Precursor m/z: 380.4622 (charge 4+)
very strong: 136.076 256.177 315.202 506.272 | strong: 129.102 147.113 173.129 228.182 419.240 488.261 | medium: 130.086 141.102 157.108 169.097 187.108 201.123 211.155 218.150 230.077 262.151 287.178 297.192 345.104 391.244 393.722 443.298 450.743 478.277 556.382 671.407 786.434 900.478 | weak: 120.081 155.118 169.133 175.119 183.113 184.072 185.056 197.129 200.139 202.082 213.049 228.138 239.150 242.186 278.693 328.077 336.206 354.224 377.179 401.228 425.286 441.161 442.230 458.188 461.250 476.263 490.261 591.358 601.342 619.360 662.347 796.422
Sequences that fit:
1) RVYSLNDDLKPAK (very high)
Modified residues: none | Formula: C67H111N19O21 | Error: -0.3 ppm | Explained intensity: 81% | Backbone bonds with an ion: 11 of 12 | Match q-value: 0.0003 | Protein match: Complement C5 (C5, P01031) | Residues: 144-156 | Protein's organism: Homo sapiens
Peak labels: 147.113 (y1) | 218.150 (y2) | 315.202 (y3) | 443.298 (y4) | 556.382 (y5) | 278.693 (y5 2+) | 671.407 (y6) | 336.206 (y6 2+) | 786.434 (y7) | 393.722 (y7 2+) | 900.478 (y8) | 450.743 (y8 2+) | 256.177 (b2) | 419.240 (b3) | 506.272 (b4) | 619.360 (b5) | 129.102 (y1-H2O) | 130.086 (y1-NH3) | 200.139 (y2-H2O) | 201.123 (y2-NH3) | 297.192 (y3-H2O) | 425.286 (y4-H2O) | 442.230 (y8-NH3 2+) | 239.150 (b2-NH3) | 120.081 (b2-NH3 2+) | 401.228 (b3-H2O) | 488.261 (b4-H2O) | 601.342 (b5-H2O) | 228.182 (a2) | 391.244 (a3) | 478.277 (a4) | 591.358 (a5) | 141.102 (PA-CO internal) | 169.097 (PA internal) | 202.082 (ND-CO internal) | 230.077 (ND internal) | 242.186 (LK internal) | 345.104 (NDD internal) | 458.188 (LNDD internal) | 136.076 (imm(Y))

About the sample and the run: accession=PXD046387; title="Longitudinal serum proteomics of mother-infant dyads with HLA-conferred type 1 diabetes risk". This one is from Homo sapiens. Experimental condition: material: serum; clinical group: HLA-conferred type 1 diabetes risk; time: time of delivery. The digestion used trypsin. MS instrument: Q Exactive HF | fragmentation: HCD.